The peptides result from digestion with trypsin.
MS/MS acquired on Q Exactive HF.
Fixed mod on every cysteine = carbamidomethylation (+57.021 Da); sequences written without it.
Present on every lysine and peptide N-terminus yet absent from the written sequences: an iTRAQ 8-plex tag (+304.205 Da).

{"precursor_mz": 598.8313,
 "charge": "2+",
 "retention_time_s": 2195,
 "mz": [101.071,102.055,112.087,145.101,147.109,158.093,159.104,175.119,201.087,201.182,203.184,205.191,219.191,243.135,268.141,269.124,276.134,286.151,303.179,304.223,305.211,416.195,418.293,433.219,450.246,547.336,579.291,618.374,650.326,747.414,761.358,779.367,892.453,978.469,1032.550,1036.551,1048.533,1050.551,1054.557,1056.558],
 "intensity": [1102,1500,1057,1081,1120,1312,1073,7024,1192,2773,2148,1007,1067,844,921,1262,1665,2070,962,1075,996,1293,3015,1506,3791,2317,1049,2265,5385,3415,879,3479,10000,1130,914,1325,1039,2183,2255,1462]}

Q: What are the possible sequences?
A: LEAEFQR
Reliability: secure
Also possible: none found

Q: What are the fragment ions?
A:
ion	m/z
imm(Q)	101.07
imm(E)	102.06
imm(R-NH3)	112.09
y1-NH3	158.09
y1	175.12
internal EA	201.09
internal FQ	276.13
y2-NH3	286.15
y2	303.18
cleaved tag	305.21
b1	418.29
y3-NH3	433.22
y3	450.25
b2	547.34
y4	579.29
b3	618.37
y5	650.33
b4	747.41
y6-H2O	761.36
y6	779.37

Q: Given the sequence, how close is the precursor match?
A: m/z calculated: 598.8325. Resulting error: -2.0 ppm.

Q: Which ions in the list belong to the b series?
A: b1, b2, b3 and b4.

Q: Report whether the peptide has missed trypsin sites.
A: There are none.

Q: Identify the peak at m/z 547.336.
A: Peak m/z 547.336 -> b2: the first 2 residues (LE), charge 1+.